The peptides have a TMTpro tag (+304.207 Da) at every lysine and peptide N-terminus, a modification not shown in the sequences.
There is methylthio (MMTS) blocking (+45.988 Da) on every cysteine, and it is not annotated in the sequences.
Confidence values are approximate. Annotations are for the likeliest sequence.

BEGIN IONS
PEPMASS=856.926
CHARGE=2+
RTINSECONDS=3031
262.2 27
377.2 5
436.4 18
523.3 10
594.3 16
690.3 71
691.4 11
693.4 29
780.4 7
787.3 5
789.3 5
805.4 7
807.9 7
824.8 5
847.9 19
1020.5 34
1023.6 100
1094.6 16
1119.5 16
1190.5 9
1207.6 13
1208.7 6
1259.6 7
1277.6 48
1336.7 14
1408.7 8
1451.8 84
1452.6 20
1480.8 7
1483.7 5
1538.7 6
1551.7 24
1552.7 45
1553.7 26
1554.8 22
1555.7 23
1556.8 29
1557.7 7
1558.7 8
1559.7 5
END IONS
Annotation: 1023.6 is b7+; 1451.8 is b11+; 690.3 is y6+; 1277.6 is y12+; 1020.5 is y9+; 693.4 is b4+; 262.2 is y2+; 1452.6 is b11+ isotope; 847.9 is parent-H2O++; 436.4 is b1+; 1094.6 is b8+; 594.3 is b3+; 1119.5 is y10+; 1336.7 is b10+; 1207.6 is b9+; 691.4 is y6+ isotope; 523.3 is b2+; 1190.5 is y11+; 805.4 is y7+; 1259.6 is y12-H2O+; 780.4 is b5+; 1208.7 is b9+ isotope; 1538.7 is b12+; 787.3 is y7-H2O+; 377.2 is y3+
Hits:
#1 MSAVSQDAIEDSR (confidence 0.99)
Monoisotopic mass: 1711.8372 Da
Share of listed intensity explained: 73%
Backbone bonds with an ion: 12 of 12
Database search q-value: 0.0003
Neutral mass: 1711.837 Da
Order not fixed by the main ion series: none

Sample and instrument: The origin of the sample is Homo sapiens. Conditions of this sample: strain: neuroblastoma cell line expressing inducible ALK-BirA*; material: cells; extract: streptavidin pull-down of biotinylated proteins. Digestion protease: trypsin. Peptides were fragmented with CID and the spectra were recorded on Orbitrap Fusion Lumos. Low-resolution MS/MS; allow 0.5 m/z on fragment masses.